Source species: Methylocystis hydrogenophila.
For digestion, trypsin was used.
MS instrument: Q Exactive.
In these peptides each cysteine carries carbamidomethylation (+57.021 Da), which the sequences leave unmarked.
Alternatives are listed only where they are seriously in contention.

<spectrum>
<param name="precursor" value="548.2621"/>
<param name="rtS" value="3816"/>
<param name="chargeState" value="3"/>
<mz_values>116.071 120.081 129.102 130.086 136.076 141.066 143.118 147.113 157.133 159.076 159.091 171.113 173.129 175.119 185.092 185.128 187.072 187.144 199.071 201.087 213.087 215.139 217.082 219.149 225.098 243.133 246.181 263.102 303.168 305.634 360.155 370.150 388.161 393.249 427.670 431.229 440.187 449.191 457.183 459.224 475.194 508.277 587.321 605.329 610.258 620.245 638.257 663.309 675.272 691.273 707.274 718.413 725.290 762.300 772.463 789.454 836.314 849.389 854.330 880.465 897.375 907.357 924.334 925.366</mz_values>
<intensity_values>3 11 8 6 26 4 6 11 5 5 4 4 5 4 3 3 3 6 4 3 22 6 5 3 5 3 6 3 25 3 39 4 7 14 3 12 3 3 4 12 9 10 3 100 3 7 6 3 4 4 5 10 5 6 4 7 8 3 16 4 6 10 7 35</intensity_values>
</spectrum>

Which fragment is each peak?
{"y1": 147.113, "y2": 246.181, "y3": 393.249, "y4": 508.277, "y5": 605.329, "y5^2": 303.168, "y6": 718.413, "y7": 789.454, "b3": 388.161, "b4": 475.194, "b5": 638.257, "b6": 725.290, "b7": 854.330, "b7^2": 427.670, "b8": 925.366, "y1-H2O": 129.102, "y1-NH3": 130.086, "y5-H2O": 587.321, "b3-H2O": 370.150, "b4-H2O": 457.183, "b5-H2O": 620.245, "b6-H2O": 707.274, "b7-H2O": 836.314, "b8-H2O": 907.357, "a5": 610.258, "a8": 897.375, "internal AL-CO": 157.133, "internal PD-CO": 185.092, "internal AL": 185.128, "internal SE-H2O": 199.071, "internal EA": 201.087, "internal PD": 213.087, "internal SE": 217.082, "internal SH": 225.098, "internal DF": 263.102, "internal PDF": 360.155, "internal PDFV": 459.224, "imm F": 120.081, "imm Y": 136.076}

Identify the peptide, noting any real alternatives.
YSHSYSEALPDFVK
How sure: 99%
Other possibilities: none in contention

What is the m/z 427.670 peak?
The signal at m/z 427.670 is annotated b7^2: the first 7 residues (YSHSYSE), charge 2+.

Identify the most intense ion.
The annotation at m/z 605.329 is y5, which stands for the last 5 residues (PDFVK), charge 1+.

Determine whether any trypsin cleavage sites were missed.
Count: 0.

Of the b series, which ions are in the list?
b3, b4, b5, b6, b7 and b8.